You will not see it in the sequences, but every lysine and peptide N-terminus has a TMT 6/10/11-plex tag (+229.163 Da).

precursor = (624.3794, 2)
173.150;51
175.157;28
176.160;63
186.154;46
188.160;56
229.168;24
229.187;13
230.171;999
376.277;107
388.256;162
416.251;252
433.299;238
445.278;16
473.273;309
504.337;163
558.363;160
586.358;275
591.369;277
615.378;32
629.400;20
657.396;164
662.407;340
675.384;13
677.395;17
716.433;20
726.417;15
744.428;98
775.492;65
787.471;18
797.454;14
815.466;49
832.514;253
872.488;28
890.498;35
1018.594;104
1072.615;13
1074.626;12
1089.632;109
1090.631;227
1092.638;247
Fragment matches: [(376.277, "y1 +K"), (433.299, "y2 +G"), (504.337, "y3 +A"), (591.369, "y4 +S"), (662.407, "y5 +A"), (775.492, "y6 +I"), (832.514, "y7 +G"), (416.251, "b1 +W"), (473.273, "b2 +G"), (586.358, "b3 +I"), (657.396, "b4 +A"), (744.428, "b5 +S"), (815.466, "b6 +A"), (872.488, "b7 +G"), (726.417, "b5-H2O"), (797.454, "b6-H2O"), (388.256, "a1"), (445.278, "a2"), (558.363, "a3"), (629.400, "a4"), (716.433, "a5"), (787.471, "a6"), (615.378, "prec-H2O^2"), (230.171, "whole tag")]
Best candidate: WGIASAGK - 99%
Calculated mass: 1246.7440 Da | Precursor error: +0.2 ppm | Cleavages seen: 7 of 7 | Protein match: Trans-1,2-dihydrobenzene-1,2-diol dehydrogenase (Dmel\CG3609, Q9VQB4) | Taxon: Drosophila melanogaster | Neutral mass: 1246.744 Da

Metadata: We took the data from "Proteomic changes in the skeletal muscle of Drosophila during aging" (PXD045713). In terms of species, the sample is from Drosophila melanogaster. The sample: run type: fraction series; strain: w1118; material: thorax (skeletal muscle), male; mixed conditions: age 1 week and 8 weeks; fraction: 12. The digestion used trypsin. Measured on Orbitrap Fusion (HCD).